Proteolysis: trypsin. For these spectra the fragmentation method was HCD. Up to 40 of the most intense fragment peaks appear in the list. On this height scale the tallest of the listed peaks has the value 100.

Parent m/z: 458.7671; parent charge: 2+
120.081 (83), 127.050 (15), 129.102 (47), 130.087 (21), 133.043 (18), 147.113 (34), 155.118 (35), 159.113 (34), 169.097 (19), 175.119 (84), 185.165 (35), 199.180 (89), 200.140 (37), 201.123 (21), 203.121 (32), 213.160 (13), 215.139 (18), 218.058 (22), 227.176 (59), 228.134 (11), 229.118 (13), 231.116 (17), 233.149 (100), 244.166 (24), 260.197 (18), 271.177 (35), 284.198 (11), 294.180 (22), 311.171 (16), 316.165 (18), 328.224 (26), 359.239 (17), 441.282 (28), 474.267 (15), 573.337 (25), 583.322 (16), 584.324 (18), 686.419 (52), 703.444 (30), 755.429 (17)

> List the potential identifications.
VMLVDLAR
Confidence: 0.99
Runners-up: none found

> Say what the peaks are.
y1+ 175.119, a2+ 203.121, b2+ 231.116, y3+ 359.239, y4+ 474.267, y5+ 573.337, y6+ 686.419

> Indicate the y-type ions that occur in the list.
y1, y3, y4, y5 and y6.

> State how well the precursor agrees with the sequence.
Since the calculated m/z is 458.7679, the error works out to -1.7 ppm.